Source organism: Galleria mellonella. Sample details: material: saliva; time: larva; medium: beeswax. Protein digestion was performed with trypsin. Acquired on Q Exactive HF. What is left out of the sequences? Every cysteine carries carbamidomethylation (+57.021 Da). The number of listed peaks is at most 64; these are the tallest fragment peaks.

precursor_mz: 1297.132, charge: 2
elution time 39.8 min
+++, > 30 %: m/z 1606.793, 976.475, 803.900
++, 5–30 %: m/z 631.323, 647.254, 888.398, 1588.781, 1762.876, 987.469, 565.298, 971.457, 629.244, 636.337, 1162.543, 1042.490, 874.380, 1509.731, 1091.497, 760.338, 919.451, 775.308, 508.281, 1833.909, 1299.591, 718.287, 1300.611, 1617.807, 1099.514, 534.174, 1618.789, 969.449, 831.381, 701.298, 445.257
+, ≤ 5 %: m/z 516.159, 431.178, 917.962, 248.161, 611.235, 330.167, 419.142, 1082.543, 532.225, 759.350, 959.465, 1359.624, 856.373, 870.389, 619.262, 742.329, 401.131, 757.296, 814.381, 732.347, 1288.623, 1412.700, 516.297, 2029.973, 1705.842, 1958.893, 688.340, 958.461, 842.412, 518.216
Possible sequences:
#1 LDSDSEIAGVPPLHADGPGEAGPYTK, firm
Mods: none
Formula: C113H173N29O41
Calculated mass: 2592.2344 Da
Observed mass: 2592.249 Da
Residues whose order the peaks leave open: L1-D4, P18-E20, P23-Y24, T25-K26
Peaks accounted for:
y2+: 248.161
int. SEI: 330.167
int. SDSE: 419.142
b4+: 431.178
int. PPLH: 445.257
y4+: 508.281
int. PPLHA: 516.297
b5+: 518.216
y5+: 565.298
a6+: 619.262
b6-H2O+: 629.244
int. PPLHAD: 631.323
y6+: 636.337
b6+: 647.254
a7+: 732.347
b7-H2O+: 742.329
b7+: 760.338
y16++: 803.900
b8+: 831.381
b9-H2O+: 870.389
b9+: 888.398
y9+: 919.451
y10-H2O+: 958.461
y10-NH3+: 959.465
b10-H2O+: 969.449
y10+: 976.475
b10+: 987.469
y11+: 1091.497
y12+: 1162.543
precursor-NH3++: 1288.623
y13+: 1299.591
y14+: 1412.700
y15+: 1509.731
y16-H2O+: 1588.781
y16+: 1606.793
b16+: 1617.807
y17+: 1705.842
y18+: 1762.876
y19+: 1833.909